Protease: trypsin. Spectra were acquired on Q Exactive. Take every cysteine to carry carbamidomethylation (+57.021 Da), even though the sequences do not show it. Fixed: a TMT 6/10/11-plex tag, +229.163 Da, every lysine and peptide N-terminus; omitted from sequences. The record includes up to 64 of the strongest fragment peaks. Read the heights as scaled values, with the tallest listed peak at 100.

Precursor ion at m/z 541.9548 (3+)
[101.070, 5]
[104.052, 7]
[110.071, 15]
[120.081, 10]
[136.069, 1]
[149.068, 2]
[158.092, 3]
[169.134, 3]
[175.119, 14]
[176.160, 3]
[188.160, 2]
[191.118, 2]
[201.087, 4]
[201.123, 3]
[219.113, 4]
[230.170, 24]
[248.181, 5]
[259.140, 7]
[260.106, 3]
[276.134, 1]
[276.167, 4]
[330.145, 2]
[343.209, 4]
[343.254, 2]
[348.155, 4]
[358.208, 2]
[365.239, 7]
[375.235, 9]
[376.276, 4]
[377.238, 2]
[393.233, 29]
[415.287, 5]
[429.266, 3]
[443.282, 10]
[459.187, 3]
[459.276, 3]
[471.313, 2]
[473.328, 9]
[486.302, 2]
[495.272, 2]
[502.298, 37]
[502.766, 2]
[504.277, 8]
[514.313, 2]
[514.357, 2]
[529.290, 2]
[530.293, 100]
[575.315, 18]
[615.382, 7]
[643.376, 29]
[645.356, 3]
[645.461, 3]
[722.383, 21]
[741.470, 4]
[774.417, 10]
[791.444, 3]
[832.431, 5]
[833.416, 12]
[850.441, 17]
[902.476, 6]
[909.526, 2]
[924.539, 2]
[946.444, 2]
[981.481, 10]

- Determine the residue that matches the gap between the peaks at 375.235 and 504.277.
  The distance between the peaks is 129.042, which fits the residue mass of glutamate (E), 129.043.

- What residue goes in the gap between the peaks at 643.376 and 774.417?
  For a gap of 131.041, the match is methionine (M), with residue mass 131.040.

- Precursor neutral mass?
  1622.843 Da, which is the difference m/z − 1.00728 multiplied by 3.

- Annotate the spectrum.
  101.070 imm Q | 104.052 imm M | 110.071 imm H | 120.081 imm F | 158.092 y1-NH3 | 175.119 y1 | 191.118 int(FA-CO) | 201.087 int(AE) | 201.123 int(VT) | 219.113 int(FA) | 230.170 whole tag | 259.140 y2-NH3 | 260.106 int(MQ) | 276.134 int(QF) | 276.167 y2 | 330.145 int(FAE-H2O) | 348.155 int(FAE) | 358.208 y3-NH3 | 365.239 a1 | 375.235 y3 | 393.233 b1 | 502.298 a2 | 504.277 y4 | 530.293 b2 | 575.315 y5 | 615.382 a3 | 643.376 b3 | 722.383 y6 | 774.417 b4 | 832.431 y7-H2O | 833.416 y7-NH3 | 850.441 y7 | 902.476 b5 | 981.481 y8

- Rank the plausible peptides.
  #1 YHLMQFAEVTR: almost certain, 99%

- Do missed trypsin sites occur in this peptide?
  It has none.